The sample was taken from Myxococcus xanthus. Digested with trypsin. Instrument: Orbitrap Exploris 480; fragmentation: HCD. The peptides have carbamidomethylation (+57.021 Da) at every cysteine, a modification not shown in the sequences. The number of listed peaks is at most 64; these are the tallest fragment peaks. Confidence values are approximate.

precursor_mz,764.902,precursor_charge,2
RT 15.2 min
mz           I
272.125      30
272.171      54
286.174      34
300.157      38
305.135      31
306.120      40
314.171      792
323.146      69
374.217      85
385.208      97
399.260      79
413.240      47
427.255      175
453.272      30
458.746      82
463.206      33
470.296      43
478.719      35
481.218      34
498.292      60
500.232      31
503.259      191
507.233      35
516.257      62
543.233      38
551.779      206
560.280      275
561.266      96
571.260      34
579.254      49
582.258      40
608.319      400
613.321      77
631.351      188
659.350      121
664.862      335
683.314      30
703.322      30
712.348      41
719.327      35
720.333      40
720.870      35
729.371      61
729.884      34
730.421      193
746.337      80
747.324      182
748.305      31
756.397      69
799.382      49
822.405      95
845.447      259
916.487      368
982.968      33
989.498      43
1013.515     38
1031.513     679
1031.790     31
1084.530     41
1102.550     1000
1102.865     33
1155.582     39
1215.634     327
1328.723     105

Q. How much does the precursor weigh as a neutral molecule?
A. 1527.789 Da [(m/z − 1.00728) × 2].

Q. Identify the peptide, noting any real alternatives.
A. AELLADADVKEQAR (99%)

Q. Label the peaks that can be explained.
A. 1102.55 y10; 314.17 b3; 1031.51 y9; 608.32 y11++; 916.49 y8; 664.86 y12++; 1215.63 y11; 845.45 y7; 551.78 y10++; 730.42 y6; 503.26 y4; 631.35 y5; 427.26 b4; 1328.72 y12; 374.22 y3; 458.75 y8++; 399.26 a4; 613.32 b6; 756.40 p-NH3++; 516.26 y9++; 498.29 b5; 799.38 b8; 413.24 int LLAD; 470.30 a5; 1084.53 y10-H2O; 1155.58 b11; 300.16 int LAD; 720.87 y13-NH3++; 286.17 a3